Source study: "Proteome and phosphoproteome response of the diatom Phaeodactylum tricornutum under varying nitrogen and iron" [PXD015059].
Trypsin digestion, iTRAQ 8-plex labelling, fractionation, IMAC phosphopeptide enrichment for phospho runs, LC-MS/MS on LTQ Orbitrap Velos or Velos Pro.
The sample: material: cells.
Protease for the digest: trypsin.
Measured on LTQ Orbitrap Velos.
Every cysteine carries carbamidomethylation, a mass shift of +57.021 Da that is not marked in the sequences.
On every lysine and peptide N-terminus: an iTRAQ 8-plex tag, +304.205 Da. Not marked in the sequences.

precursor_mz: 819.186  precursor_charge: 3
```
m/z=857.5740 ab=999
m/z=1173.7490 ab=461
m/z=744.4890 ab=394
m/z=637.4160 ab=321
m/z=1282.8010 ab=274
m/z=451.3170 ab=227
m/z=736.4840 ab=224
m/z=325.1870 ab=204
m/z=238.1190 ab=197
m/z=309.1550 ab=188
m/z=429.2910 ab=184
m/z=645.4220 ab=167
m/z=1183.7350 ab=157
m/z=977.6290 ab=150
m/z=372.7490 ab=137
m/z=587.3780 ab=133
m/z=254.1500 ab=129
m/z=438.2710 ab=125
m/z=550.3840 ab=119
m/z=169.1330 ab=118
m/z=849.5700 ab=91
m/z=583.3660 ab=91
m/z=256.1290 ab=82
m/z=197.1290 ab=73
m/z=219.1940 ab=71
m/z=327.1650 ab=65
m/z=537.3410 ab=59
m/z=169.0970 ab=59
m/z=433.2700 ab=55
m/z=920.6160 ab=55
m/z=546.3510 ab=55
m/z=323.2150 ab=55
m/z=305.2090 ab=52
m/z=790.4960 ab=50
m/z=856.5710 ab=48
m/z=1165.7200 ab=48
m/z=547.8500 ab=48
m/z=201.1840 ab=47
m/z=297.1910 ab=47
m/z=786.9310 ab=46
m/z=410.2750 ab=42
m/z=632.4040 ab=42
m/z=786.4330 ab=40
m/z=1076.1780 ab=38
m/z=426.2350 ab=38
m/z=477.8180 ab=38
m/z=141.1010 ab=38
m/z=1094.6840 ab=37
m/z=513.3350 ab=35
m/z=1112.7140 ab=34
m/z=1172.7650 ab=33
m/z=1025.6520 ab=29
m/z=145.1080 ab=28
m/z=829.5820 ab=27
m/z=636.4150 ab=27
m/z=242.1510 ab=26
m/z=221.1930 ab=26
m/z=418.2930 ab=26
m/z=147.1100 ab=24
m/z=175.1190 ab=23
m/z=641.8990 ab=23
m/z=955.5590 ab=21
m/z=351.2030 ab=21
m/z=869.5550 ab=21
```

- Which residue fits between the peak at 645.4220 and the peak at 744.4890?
  The residue matching the gap of 99.0670 is valine (V), residue mass 99.0684.

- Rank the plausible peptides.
  QLVVIPASAVPVGALVSVK
P(correct): 0.99

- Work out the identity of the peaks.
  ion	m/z
y(1) +K	451.3170
y(2) +V	550.3840
y(3) +S	637.4160
y(4) +V	736.4840
y(5) +L	849.5700
y(7) +GA	977.6290
y(9) +PV	1173.7490
y(9)^2	587.3780
b(1) +Q	433.2700
b(2) +L	546.3510
b(3) +V	645.4220
b(4) +V	744.4890
b(5) +I	857.5740
b(9)	1183.7350
b(10) +V	1282.8010
b(8)-18	1094.6840
b(9)-18	1165.7200
a(5)	829.5820
int PA-28	141.1010
int PA	169.0970
int VP-28	169.1330
int VP	197.1290
int PAS-18	238.1190
int GAL	242.1510
int PVG	254.1500
int PAS	256.1290
int PVGA	325.1870
int PASA	327.1650
int PASAV	426.2350
int PVGAL	438.2710
int PVGALV	537.3410

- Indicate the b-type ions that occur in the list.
  b1, b2, b3, b4, b5, b9 and b10.

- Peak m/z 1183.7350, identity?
  The ion observed at m/z 1183.7350 is b(9). It represents the first 9 residues (QLVVIPASA), charge 1+.

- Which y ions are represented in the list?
  y1, y2, y3, y4, y5, y7 and y9.

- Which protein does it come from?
  P1B, P type ATPase (ATPase5-1B, B7G6B2), residues 236 to 254 (shared; other genes: 2).